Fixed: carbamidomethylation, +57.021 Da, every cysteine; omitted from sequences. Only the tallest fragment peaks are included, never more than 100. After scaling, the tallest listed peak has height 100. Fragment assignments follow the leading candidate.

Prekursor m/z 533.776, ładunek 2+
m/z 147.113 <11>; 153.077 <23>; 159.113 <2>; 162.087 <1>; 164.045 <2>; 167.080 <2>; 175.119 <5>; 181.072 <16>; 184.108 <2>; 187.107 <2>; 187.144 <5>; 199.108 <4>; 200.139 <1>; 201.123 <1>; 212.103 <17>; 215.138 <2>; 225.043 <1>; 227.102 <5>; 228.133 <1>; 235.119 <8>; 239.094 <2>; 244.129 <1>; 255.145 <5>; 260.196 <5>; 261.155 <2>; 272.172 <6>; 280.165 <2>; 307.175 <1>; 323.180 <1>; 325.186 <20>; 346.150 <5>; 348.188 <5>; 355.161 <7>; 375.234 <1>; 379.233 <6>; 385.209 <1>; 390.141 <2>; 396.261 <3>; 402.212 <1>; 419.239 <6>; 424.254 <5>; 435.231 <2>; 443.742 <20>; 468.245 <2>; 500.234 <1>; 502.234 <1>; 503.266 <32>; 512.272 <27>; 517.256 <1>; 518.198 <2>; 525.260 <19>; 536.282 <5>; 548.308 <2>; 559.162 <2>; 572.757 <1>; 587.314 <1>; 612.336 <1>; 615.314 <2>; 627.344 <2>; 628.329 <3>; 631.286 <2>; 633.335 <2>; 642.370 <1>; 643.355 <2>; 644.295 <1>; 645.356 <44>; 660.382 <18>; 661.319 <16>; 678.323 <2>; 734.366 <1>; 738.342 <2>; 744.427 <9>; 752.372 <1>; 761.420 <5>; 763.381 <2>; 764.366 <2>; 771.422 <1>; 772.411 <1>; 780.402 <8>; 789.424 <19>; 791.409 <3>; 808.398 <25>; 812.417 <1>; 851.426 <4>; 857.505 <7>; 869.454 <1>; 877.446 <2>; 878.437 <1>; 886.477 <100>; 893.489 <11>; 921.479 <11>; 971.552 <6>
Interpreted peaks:
175.119 y1
272.172 y2
419.239 y3
660.382 y5
789.424 y6
886.477 y7
443.742 y7^2
181.072 b1
255.145 y2-NH3
402.212 y3-NH3
643.355 y5-NH3
869.454 y7-NH3
435.231 y7-NH3^2
518.198 b4-NH3
631.286 b5-NH3
153.077 a1
525.260 p-NH3^2
355.161 int(PEQ)
468.245 int(PEQI)
615.314 int(PEQIF)
Putative peptide: (+43.01)-HPEQIFPR (99%)
Molecular formula: C48H71N15O13
Monoisotopic mass: 1065.5356 Da
Intensity explained: 40%
From protein: Small ribosomal subunit protein uS9m (MRPS9, P82933)
Observed mass: 1065.537 Da

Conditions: Organism of origin: Homo sapiens. The protease here was trypsin. Fragmented by HCD.